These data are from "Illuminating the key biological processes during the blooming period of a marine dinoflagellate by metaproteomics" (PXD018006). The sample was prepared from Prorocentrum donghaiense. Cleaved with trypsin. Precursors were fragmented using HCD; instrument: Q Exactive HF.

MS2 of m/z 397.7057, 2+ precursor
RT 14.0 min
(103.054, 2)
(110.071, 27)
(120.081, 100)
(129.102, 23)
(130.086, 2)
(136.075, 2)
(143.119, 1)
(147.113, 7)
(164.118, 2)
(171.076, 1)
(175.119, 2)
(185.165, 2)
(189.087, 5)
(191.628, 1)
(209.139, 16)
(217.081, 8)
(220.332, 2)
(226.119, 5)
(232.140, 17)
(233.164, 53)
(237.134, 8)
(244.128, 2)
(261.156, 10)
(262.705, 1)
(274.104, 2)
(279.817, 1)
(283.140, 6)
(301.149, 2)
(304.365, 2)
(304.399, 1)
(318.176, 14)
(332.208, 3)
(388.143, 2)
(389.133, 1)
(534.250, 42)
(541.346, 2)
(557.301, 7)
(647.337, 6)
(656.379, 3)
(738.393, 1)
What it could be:
#1 FIESGNK (strong, 95%)
Modified residues: none | Theoretical neutral mass: 793.3970 Da | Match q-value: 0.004 | Protein: Clathrin heavy chain (PCOR1329_LOCUS22679, A0ABN9RQ21) | Protein positions: 476-482 | Neutral mass: 793.397 Da | Residues whose order the peaks leave open: E3-S4
Annotated peaks:
120.081 immonium F
129.102 y1-H2O
130.086 y1-NH3
147.113 y1
189.087 ES-CO internal
217.081 ES internal
233.164 a2
244.128 y2-NH3
261.156 b2
274.104 ESG internal
301.149 y3-NH3
318.176 y3
388.143 ESGN internal
534.250 b5
647.337 y6